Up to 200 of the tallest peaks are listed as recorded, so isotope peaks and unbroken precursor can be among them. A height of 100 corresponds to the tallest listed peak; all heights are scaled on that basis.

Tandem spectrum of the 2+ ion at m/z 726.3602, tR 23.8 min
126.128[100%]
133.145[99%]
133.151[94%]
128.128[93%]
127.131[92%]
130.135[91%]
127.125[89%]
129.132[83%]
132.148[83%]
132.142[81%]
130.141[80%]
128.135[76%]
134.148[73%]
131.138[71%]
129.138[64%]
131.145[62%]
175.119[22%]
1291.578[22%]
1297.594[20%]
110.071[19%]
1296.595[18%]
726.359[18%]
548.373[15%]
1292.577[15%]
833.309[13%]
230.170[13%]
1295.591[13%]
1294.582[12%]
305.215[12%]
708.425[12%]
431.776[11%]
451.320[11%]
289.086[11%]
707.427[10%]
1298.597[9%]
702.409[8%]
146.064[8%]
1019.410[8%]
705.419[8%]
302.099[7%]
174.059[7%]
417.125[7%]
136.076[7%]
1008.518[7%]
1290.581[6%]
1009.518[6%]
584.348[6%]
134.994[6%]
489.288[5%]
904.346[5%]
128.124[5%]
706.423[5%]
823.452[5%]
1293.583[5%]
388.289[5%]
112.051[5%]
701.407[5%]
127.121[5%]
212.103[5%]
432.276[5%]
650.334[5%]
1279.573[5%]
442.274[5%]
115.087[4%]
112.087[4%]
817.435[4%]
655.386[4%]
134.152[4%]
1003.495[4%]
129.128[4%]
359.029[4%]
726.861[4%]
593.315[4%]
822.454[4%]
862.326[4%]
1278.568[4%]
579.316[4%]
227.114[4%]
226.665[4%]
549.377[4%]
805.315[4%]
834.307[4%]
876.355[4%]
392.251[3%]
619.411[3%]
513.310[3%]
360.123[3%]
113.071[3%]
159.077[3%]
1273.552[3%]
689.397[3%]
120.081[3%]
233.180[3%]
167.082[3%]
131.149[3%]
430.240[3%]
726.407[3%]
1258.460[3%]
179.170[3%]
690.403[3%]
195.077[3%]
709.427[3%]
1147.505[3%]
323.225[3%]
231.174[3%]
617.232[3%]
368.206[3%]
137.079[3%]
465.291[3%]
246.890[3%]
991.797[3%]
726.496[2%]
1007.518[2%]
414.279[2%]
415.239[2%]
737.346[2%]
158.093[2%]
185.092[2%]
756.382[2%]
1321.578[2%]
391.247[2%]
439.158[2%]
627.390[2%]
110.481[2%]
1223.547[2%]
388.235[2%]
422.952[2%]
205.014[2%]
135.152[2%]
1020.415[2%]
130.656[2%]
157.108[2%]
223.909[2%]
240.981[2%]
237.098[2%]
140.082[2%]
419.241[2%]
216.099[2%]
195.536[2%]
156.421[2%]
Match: [+42.0106]-MDADDSRAPK[+304.2071] [near certain]
Chemical formula: C53[13C]7H99N15[15N]2O22S; Calculated mass: 1450.7047 Da; Explained intensity: 75%; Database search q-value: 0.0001; From protein: ATP-dependent 6-phosphofructokinase, platelet type (PFKP, Q01813); Observed mass: 1450.706 Da; Residues whose order the peaks leave open: S6-R7
Peak assignments:
- 451.320: y1+
- 548.373: y2+
- 619.411: y3+
- 431.776: y5++
- 489.288: y6++
- 174.059: b1+
- 289.086: b2+
- 360.123: b3+
- 833.309: b7+
- 904.346: b8+
- 146.064: a1+
- 805.315: a7+
- 876.355: a8+
- 726.359: precursor++
- 112.087: R-NH3 immonium
- 305.215: intact tag
- 126.128: reporter ion
- 127.121: reporter ion
- 127.125: reporter ion
- 127.131: reporter ion
- 128.124: reporter ion
- 128.128: reporter ion
- 128.135: reporter ion
- 129.128: reporter ion
- 129.132: reporter ion
- 129.138: reporter ion
- 130.135: reporter ion
- 130.141: reporter ion
- 131.138: reporter ion
- 131.145: reporter ion
- 131.149: reporter ion
- 132.142: reporter ion
- 132.148: reporter ion
- 133.145: reporter ion
- 133.151: reporter ion
- 134.148: reporter ion
- 134.152: reporter ion
- 135.152: reporter ion
- 432.276: y5++ isotope
- 549.377: y2+ isotope
- 726.861: precursor++ isotope
- 834.307: b7+ isotope

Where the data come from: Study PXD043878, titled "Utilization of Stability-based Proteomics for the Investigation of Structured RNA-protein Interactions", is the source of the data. The analysed material came from Homo sapiens. The sample: strain: LNCaP; material: nuclear lysate. Enzyme: trypsin. Acquisition details: instrument Orbitrap Exploris 480, fragmentation HCD.